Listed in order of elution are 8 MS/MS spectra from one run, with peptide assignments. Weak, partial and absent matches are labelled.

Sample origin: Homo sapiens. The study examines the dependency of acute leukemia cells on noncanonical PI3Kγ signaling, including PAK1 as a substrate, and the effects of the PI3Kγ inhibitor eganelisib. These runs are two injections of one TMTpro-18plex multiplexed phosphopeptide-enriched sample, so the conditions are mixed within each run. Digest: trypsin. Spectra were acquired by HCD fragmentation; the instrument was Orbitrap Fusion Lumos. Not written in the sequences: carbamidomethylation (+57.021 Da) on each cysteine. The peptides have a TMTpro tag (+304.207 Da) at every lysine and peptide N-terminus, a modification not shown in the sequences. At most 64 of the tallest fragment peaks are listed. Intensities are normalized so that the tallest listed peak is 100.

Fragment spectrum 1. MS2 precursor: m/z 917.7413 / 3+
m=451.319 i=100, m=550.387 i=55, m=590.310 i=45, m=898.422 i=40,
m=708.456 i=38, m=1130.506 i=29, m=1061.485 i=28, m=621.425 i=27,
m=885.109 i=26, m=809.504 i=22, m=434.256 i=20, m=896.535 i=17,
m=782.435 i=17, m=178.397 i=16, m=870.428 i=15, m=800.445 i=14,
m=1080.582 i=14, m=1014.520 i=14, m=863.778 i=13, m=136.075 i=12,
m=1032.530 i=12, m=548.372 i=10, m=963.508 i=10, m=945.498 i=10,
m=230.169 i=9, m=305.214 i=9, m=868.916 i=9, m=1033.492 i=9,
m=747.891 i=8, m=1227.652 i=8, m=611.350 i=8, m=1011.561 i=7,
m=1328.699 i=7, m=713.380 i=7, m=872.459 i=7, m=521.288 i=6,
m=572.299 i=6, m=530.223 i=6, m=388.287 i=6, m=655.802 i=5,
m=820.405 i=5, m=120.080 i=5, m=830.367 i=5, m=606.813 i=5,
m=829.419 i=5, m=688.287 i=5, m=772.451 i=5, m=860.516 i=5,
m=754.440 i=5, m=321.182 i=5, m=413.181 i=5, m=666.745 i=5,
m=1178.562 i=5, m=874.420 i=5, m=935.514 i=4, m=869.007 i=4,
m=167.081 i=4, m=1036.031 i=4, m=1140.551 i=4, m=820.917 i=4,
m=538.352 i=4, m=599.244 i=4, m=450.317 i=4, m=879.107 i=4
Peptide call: ESS[Phospho]PLYS[Phospho]PTFS[Phospho]DSTSAVK
Probability: 0.98
Protein's organism: Homo sapiens; Neutral mass: 2750.202 Da; Order not shown by the fragments: P4-L5, S7-F10
Fragment annotation:
120.08  immonium F
136.08  immonium Y
305.21  cleaved tag
434.26  b1
451.32  y1
521.29  b2
550.39  y2
590.31  b3-H3PO4
621.43  y3
688.29  b3
708.46  y4
713.38  y11-H3PO4++
800.45  b5-H3PO4
809.50  y5
870.43  a5
896.54  y6
898.42  b5
963.51  b6-H3PO4
1011.56  y7
1033.49  a6
1061.49  b6
1080.58  y8-H3PO4
1130.51  b7-H3PO4
1178.56  y8
1227.65  y9-H3PO4
1328.70  y10-H3PO4

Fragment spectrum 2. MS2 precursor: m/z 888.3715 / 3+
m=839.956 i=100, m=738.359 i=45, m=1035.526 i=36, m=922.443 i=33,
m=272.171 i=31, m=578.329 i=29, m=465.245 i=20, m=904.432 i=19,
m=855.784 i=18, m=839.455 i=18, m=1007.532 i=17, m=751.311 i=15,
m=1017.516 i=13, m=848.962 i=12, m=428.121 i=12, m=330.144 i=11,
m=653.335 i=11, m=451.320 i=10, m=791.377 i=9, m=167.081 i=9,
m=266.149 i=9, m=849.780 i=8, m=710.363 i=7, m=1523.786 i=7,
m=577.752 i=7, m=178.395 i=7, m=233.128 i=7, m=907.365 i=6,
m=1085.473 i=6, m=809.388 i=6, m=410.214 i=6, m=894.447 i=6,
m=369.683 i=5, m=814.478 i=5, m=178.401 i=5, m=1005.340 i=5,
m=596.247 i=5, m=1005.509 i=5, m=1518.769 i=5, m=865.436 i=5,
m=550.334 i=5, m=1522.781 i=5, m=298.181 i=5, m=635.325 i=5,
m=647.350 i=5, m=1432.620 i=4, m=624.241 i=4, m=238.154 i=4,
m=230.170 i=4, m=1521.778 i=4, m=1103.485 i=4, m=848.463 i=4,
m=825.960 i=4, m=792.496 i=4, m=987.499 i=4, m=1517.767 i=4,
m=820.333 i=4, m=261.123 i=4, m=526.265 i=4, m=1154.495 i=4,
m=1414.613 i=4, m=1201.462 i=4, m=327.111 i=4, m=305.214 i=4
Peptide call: CICPSLPYS[Phospho]PVSS[Phospho]PQSS[Phospho]PR
Probability: 0.80
Other contenders: CICPSLPYS[Phospho]PVSS[Phospho]PQS[Phospho]SPR [0.10]
The doubt is over which residue is modified.
Protein's organism: Homo sapiens; Neutral mass: 2662.093 Da
Fragment annotation (first sequence):
233.13  int(PY-CO)
261.12  int(PY)
272.17  y2
305.21  cleaved tag
428.12  int(PYS[Phospho])
465.25  b1
550.33  a2
578.33  b2
624.24  int(PYS[Phospho]PV)
653.34  y6-H3PO4
710.36  a3
738.36  b3
751.31  y6
820.33  y7-H3PO4
894.45  a5
904.43  b5-H2O
907.37  y8-H3PO4
922.44  b5
1005.34  y8
1007.53  a6
1017.52  b6-H2O
1035.53  b6
1103.49  y10-H3PO4
1201.46  y10

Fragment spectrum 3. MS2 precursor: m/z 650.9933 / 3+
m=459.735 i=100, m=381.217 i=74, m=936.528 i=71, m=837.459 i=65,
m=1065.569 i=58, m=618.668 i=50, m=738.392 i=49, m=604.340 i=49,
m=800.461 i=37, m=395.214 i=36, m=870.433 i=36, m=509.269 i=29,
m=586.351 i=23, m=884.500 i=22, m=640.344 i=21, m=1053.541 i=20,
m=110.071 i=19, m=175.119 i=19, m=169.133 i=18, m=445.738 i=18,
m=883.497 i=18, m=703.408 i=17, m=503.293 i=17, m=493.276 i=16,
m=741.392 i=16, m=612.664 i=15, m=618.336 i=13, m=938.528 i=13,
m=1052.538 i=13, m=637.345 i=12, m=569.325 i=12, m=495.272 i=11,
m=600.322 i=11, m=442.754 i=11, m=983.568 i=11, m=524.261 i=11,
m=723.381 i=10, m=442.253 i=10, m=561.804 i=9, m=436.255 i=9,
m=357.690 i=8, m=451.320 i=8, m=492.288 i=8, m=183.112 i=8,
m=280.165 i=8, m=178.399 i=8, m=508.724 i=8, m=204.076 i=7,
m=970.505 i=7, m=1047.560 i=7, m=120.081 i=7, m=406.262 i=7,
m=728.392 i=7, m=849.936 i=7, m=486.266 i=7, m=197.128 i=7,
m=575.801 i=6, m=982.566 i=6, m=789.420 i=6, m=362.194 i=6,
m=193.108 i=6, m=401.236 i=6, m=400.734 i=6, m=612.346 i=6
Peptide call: MGFTEVT[Phospho]PVTGASLR picked at isotope +1
Probability: 0.90
Protein's organism: Homo sapiens; Neutral mass: 1949.958 Da (M+1 peak); Order not shown by the fragments: V6-T7, G11-L14
Fragment annotation:
120.08  immonium F
175.12  y1
400.73  y8++
401.24  y8++ isotope
436.26  b1
442.25  y9-H3PO4++
442.75  y9-H3PO4++ isotope
486.27  y5-NH3
493.28  b2
503.29  y5
604.34  y6
612.35  a3
640.34  b3
703.41  y7
723.38  b4-H2O
741.39  b4
800.46  y8
870.43  b5
883.50  y9-H3PO4
884.50  y9-H3PO4 isotope
982.57  y10-H3PO4
983.57  y10-H3PO4 isotope
1052.54  b7-H3PO4
1053.54  b7-H3PO4 isotope

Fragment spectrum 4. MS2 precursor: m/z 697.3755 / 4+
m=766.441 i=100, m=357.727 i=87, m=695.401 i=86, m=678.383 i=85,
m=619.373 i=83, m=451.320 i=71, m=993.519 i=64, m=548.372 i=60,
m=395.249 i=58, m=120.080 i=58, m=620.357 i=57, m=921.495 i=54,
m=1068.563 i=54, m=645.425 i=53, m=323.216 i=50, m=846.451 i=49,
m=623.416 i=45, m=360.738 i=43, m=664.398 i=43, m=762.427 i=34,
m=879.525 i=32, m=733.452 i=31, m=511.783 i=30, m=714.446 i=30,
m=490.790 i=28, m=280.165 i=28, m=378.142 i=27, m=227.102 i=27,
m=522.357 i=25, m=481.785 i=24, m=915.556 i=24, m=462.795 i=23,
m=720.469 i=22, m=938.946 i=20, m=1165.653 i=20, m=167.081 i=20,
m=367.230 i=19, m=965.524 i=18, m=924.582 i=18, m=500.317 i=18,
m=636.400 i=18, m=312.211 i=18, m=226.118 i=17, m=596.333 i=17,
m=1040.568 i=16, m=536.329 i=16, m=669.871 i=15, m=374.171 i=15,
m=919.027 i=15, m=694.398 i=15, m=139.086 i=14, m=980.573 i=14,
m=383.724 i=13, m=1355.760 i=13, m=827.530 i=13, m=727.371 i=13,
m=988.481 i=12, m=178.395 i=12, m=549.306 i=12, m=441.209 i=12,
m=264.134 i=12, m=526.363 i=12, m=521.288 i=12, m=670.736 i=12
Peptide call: SLNFITANPAPQSQLS[Phospho]PNAK
Probability: 0.95
Protein's organism: Homo sapiens; Neutral mass: 2785.473 Da; Order not shown by the fragments: S1-N3, A7-N8, P9-A10, P11-S16
Fragment annotation:
120.08  immonium F
367.23  y4++
378.14  int(LS[Phospho]P)
441.21  int(PQSQ)
451.32  y1
522.36  y2
619.37  b3
636.40  y3
678.38  y10-H3PO4++
727.37  y10++
733.45  y4
762.43  y12-H3PO4++
766.44  b4
879.53  b5
915.56  y6-H3PO4
980.57  b6
1165.65  b8
1355.76  y10-H3PO4

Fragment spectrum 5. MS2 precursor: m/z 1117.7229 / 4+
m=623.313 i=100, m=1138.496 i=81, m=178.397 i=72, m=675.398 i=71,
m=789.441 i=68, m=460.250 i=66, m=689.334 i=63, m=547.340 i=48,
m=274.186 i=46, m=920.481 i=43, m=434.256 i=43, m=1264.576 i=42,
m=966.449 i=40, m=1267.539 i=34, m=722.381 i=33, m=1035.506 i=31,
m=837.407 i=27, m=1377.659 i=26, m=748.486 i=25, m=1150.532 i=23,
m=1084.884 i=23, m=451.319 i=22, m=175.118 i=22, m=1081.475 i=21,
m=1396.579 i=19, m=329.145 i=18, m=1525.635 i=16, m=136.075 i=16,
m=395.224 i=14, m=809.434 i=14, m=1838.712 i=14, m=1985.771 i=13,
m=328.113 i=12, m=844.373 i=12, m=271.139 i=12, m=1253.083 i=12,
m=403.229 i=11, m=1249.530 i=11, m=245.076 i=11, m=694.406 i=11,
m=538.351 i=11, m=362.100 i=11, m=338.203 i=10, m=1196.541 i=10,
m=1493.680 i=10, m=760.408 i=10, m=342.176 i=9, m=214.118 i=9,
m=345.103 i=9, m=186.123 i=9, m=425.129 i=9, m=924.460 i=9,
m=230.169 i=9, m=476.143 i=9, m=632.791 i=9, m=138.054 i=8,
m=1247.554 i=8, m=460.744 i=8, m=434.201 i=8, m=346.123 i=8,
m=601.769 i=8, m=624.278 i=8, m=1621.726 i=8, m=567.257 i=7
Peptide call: EIQNMDDNIDETYGVNVQFES[Phospho]DEEEGDEDVYGEVR picked at isotope +2
Probability: 0.90
Other contenders: EIQNMDDNIDET[Phospho]YGVNVQFESDEEEGDEDVYGEVR picked at isotope +2 [0.10]
The doubt is over which residue is modified.
Protein's organism: Homo sapiens; Neutral mass: 4466.862 Da (M+2 peak); Order not shown by the fragments: D10-E11, T12-D22
Fragment annotation (first sequence):
136.08  immonium Y
175.12  y1
186.12  int(VN-CO)
214.12  int(VN)
245.08  int(DE)
271.14  int(GVN)
274.19  y2
328.11  int(DET-H2O)
342.18  int(NVQ)
345.10  int(DDN)
346.12  int(DET)
362.10  int(MDD)
403.23  y3
434.20  int(YGVN)
434.26  b1
460.25  y4
476.14  int(NMDD)
547.34  b2
623.31  y5
675.40  b3
722.38  y6
789.44  b4
837.41  y7
920.48  b5
966.45  y8
1035.51  b6
1081.48  y9
1138.50  y10
1150.53  b7
1247.55  b8-NH3
1249.53  y11-H2O
1264.58  b8
1267.54  y11
1377.66  b9
1396.58  y12
1525.64  y13
1621.73  b11
1838.71  y16-H3PO4
1985.77  y17-H3PO4

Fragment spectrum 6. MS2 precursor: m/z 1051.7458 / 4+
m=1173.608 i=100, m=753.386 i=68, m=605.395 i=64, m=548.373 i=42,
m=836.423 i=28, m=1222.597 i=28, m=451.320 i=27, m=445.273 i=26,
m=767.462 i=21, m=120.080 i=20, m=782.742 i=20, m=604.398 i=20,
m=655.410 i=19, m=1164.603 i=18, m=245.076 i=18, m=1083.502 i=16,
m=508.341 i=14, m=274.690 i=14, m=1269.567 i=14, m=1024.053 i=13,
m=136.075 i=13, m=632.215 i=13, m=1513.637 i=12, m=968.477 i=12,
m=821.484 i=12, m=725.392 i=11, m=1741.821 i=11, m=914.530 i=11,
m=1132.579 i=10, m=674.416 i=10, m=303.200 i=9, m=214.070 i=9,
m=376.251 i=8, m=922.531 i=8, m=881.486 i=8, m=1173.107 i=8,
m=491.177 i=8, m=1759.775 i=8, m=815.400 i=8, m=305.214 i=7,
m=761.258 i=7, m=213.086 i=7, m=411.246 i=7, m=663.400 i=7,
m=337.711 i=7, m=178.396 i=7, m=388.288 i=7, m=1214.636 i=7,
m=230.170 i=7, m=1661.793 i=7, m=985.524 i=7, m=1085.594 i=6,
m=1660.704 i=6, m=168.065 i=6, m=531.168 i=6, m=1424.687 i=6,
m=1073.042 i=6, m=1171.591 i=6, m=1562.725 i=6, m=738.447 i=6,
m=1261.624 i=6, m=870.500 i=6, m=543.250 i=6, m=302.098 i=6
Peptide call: AS[Phospho]PITNDGEDEFVPSDGLDKDEYTFS[Phospho]PGK picked at isotope +1
Probability: 0.99
Protein's organism: Homo sapiens; Neutral mass: 4202.954 Da (M+1 peak); Order not shown by the fragments: P3-I4, T5-N6, G8-E9, D10-E11, P14-D16, G17-S26
Fragment annotation:
120.08  immonium F
136.08  immonium Y
245.08  int(ED)
302.10  int(DGE)
303.20  y3++
305.21  cleaved tag
337.71  y4-H3PO4++
376.25  b1
411.25  y5-H3PO4++
445.27  b2-H3PO4
451.32  y1
508.34  y2
543.25  b2
605.40  y3
655.41  b4-H3PO4
674.42  y4-H3PO4
725.39  a4
753.39  b4
815.40  y16+++
821.48  y5-H3PO4
836.42  b5-H2O
870.50  b6-H3PO4
881.49  y10-H3PO4++
922.53  y6-H3PO4
968.48  b6
985.52  b7-H3PO4
1024.05  y13-H3PO4++
1073.04  y13++
1083.50  b7
1085.59  y7-H3PO4
1171.59  b9-H3PO4
1173.61  y16-H3PO4++
1214.64  y8-H3PO4
1222.60  y16++
1269.57  b9
1513.64  b11
1562.73  b12-H3PO4
1660.70  b12
1661.79  b13-H3PO4
1759.78  b13

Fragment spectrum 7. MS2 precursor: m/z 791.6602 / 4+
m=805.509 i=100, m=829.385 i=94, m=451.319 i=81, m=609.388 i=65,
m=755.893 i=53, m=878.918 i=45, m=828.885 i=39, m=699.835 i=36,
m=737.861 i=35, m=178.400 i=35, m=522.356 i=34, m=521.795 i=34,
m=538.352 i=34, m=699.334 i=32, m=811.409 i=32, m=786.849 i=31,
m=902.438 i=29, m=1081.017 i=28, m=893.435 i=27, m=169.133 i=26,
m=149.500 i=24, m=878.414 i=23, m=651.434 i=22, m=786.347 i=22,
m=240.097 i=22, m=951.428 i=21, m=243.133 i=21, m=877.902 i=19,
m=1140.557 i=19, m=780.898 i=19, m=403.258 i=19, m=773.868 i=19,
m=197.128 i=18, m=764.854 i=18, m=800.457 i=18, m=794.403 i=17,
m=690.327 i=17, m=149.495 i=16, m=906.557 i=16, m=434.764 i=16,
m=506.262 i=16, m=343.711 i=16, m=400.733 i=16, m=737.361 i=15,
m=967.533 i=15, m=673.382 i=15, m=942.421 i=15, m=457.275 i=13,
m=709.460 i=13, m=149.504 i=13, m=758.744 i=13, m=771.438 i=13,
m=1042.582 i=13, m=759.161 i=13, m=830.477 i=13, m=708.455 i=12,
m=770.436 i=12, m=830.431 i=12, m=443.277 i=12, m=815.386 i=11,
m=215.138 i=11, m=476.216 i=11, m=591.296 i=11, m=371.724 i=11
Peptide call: LNAT[Phospho]NIELATVQ[Deamidated]PGQNFHMFTK
Probability: 0.45
Other contenders: LNAT[Phospho]NIELATVQPGQNFHMFTK picked at isotope +1 [0.40]
Either deamidation, or the instrument picked a heavier isotope.
Protein's organism: Homo sapiens; Neutral mass: 3162.612 Da
Fragment annotation (first sequence):
451.32  y1
755.89  y10++
800.46  b5-H3PO4
811.41  y11-H2O++
830.48  y4
967.53  y5
1042.58  b7-H3PO4
1140.56  b7

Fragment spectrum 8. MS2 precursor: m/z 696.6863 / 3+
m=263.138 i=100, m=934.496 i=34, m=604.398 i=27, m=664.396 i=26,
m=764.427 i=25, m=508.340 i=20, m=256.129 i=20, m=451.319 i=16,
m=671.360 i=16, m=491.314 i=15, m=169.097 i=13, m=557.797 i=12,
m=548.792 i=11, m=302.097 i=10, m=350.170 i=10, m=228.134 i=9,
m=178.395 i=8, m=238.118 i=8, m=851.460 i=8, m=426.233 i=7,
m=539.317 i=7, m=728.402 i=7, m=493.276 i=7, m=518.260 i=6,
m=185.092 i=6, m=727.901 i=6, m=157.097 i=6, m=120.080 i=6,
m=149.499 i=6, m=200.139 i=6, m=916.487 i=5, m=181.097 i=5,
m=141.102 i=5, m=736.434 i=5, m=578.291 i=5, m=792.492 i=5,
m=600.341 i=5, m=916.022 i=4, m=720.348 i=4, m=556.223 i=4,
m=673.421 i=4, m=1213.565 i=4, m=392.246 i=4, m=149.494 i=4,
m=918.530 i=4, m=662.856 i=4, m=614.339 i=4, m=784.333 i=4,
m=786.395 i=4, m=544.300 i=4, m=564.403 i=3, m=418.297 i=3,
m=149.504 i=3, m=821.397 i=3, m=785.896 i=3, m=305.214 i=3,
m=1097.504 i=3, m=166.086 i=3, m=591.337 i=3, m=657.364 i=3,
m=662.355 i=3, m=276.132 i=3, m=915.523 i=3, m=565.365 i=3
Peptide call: SVLCST[Phospho]PTINIPASPF
Probability: 0.90
Other contenders: SVLCSTPT[Phospho]INIPASPF [0.05]
The doubt is over which residue is modified.
Protein's organism: Homo sapiens; Neutral mass: 2087.037 Da; Order not shown by the fragments: T6-I11, P12-A13
Fragment annotation (first sequence):
120.08  immonium F
141.10  int(PA-CO)
157.10  int(SP-CO)
166.09  y1
169.10  int(PA)
185.09  int(SP)
200.14  int(IN-CO)
228.13  int(IN)
238.12  int(PAS-H2O)
256.13  int(PAS)
263.14  y2
305.21  cleaved tag
350.17  y3
392.25  b1
426.23  int(PTIN)
491.31  b2
518.26  y5
539.32  int(PTINI)
604.40  b3
736.43  a4
764.43  b4
851.46  b5
934.50  b6-H3PO4